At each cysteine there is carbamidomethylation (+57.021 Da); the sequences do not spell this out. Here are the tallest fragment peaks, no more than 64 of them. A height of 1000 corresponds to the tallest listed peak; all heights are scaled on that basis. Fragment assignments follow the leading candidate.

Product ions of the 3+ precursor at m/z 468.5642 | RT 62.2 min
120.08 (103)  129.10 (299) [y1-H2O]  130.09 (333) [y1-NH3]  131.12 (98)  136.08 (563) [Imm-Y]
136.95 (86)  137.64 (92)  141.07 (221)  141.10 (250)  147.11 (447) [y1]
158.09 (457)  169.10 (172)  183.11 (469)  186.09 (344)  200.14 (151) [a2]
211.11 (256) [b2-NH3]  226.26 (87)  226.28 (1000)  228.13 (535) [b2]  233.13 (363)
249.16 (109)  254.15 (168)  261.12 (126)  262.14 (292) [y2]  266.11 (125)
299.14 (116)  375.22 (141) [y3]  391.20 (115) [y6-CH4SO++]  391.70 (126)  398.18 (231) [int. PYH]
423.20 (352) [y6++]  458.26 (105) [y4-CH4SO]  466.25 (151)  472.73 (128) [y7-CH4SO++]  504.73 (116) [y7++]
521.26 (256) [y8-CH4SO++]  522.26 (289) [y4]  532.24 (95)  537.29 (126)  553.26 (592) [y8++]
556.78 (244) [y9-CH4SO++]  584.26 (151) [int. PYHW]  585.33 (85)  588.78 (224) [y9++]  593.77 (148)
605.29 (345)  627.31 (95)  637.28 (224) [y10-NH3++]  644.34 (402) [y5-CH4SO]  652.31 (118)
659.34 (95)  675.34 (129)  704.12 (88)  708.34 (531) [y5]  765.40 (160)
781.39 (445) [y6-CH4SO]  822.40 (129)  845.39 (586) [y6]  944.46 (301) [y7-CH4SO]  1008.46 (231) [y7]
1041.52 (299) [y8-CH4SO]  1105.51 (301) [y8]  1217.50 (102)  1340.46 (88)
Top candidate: LNAPYHWM[Oxidation]LDK (confidence 0.99)
PTMs: oxidation on M8
Precursor error: +0.3 ppm
Bonds covered: 9 of 10
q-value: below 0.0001
Order taken from the database: L1-N2

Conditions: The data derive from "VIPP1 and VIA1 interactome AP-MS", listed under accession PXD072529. The study's record names Synechocystis sp. PCC 6803 and Chlamydomonas reinhardtii. Conditions of this sample: extract: co-immunoprecipitation eluate, in-gel trypsin digest. Digestion was done with trypsin. Fragmentation: HCD.